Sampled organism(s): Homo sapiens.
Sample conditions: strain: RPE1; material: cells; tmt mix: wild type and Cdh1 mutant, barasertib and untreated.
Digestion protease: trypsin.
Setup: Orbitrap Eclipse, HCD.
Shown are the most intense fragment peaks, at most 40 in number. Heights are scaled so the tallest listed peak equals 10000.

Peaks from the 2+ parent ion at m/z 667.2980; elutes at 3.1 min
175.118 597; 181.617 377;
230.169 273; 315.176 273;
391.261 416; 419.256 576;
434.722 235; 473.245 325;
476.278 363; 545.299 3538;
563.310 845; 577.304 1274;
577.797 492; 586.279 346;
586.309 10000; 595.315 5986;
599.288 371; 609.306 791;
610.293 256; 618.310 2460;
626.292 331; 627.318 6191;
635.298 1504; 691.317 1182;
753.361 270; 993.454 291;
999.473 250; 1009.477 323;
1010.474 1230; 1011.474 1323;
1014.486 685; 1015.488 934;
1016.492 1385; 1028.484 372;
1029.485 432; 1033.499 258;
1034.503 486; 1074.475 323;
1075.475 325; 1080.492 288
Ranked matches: {"[+304.2071]-NGS[+79.9663]PGGTGM[+15.9949]R": "90%"}
Mods: a TMTpro tag on the N-terminus, phosphorylation on S3 and oxidation on M9
Intensity explained: 36%
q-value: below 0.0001
Neutral mass: 1332.581 Da
Peaks accounted for: 175.118 y1 | 315.176 y3-CH4SO | 391.261 a1 | 419.256 b1 | 473.245 y5-CH4SO | 476.278 b2 | 545.299 b3-H3PO4 | 618.310 p-H3PO4++ | 627.318 y7-CH4SO | 635.298 p-CH4SO++ | 691.317 y7